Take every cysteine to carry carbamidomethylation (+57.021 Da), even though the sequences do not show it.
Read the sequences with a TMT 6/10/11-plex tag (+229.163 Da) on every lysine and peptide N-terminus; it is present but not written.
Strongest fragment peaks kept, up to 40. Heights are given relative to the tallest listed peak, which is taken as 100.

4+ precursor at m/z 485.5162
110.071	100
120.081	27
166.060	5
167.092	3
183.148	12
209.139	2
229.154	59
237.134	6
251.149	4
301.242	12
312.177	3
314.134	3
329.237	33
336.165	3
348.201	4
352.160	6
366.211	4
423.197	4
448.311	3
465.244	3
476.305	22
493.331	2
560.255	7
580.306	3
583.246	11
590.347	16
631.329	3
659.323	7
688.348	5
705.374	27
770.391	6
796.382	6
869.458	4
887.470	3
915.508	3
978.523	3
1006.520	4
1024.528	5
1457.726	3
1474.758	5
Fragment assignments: 110.071 -> imm. H, 120.081 -> imm. F, 209.139 -> int VH-CO, 229.154 -> y2, 237.134 -> int VH, 251.149 -> int IH, 301.242 -> a1, 329.237 -> b1, 348.201 -> y3-H2O, 352.160 -> int DVH, 366.211 -> y3, 423.197 -> int GHID, 448.311 -> a2, 465.244 -> int HIDV, 476.305 -> b2, 580.306 -> y5, 590.347 -> b3, 688.348 -> b4-NH3, 705.374 -> b4, 869.458 -> y8-H2O, 887.470 -> y8, 915.508 -> b6, 1006.520 -> y9-H2O, 1024.528 -> y9, 1457.726 -> b11-NH3, 1474.758 -> b11
Likeliest peptide: VFNDPIHGHIDVHPL (0.99)
Modifications: only the fixed ones; Formula: C87[13C]4H136N23[15N]O23; Calculated mass: 1938.0315 Da; Intensity explained: 83%; Backbone bonds with an ion: 10 of 14; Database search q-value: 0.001; Termini: one end was not made by the enzyme

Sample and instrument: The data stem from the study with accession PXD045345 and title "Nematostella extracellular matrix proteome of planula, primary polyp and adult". The sample originates from Nematostella vectensis. Sample conditions: material: decellularized mesoglea (extracellular matrix). Enzyme used for proteolysis: trypsin. The instrument was Q Exactive.